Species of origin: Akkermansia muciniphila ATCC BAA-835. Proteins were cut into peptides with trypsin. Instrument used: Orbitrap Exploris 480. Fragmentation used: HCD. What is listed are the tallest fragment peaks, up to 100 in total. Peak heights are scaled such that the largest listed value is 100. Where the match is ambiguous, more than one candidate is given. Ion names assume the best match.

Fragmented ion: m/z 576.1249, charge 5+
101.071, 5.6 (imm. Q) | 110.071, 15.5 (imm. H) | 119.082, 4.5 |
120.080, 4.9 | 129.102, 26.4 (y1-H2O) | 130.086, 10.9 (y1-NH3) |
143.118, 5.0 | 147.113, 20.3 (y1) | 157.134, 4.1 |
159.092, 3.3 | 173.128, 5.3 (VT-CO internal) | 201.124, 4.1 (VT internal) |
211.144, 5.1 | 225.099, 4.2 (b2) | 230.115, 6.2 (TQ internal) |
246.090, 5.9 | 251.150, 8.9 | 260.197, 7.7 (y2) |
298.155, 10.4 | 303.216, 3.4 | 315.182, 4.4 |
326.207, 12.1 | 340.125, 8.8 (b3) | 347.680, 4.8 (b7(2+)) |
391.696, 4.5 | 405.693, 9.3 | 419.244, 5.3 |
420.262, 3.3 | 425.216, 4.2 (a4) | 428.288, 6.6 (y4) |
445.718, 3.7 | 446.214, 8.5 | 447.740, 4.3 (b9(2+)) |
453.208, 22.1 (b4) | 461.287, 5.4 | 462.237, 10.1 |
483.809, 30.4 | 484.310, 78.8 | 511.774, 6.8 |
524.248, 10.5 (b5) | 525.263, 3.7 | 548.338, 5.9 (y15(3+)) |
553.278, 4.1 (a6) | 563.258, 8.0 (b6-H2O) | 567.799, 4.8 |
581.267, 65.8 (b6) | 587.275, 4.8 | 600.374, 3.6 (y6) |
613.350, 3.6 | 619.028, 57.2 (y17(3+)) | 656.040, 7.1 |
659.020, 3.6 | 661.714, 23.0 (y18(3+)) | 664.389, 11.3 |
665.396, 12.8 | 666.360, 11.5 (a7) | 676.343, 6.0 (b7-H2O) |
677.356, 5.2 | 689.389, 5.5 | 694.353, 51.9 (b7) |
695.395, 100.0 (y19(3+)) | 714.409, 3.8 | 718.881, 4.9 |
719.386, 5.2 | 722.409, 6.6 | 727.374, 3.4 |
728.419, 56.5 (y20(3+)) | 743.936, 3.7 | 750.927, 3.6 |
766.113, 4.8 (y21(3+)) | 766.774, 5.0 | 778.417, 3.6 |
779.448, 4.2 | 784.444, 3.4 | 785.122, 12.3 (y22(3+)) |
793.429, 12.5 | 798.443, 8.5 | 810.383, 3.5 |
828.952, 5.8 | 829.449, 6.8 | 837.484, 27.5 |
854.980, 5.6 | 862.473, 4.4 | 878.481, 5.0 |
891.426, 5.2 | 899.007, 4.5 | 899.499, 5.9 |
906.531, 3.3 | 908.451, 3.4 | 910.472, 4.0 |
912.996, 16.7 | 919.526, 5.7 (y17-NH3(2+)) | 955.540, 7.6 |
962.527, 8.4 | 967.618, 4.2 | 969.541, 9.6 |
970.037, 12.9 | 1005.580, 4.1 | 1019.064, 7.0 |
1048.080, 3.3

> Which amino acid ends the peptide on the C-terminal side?
K, that is, lysine.

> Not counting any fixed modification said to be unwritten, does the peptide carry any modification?
No, there is none to report.

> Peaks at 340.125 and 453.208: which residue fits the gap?
The spacing comes out at 113.083. That corresponds to leucine or isoleucine (L/I), residue mass 113.084.

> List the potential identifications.
HSDLAGLVTQPDRPVGRHQVLTAPAIK - confident

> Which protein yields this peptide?
Methionyl-tRNA formyltransferase (fmt, B2UQR9), residues 22 to 48.

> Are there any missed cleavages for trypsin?
It contains 1, located after R17.

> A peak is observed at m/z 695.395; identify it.
For m/z 695.395, the assignment is y19(3+): the last 19 residues (TQPDRPVGRHQVLTAPAIK), charge 3+.

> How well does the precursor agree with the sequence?
Referenced to the computed m/z of 576.1229, the error is +3.5 ppm.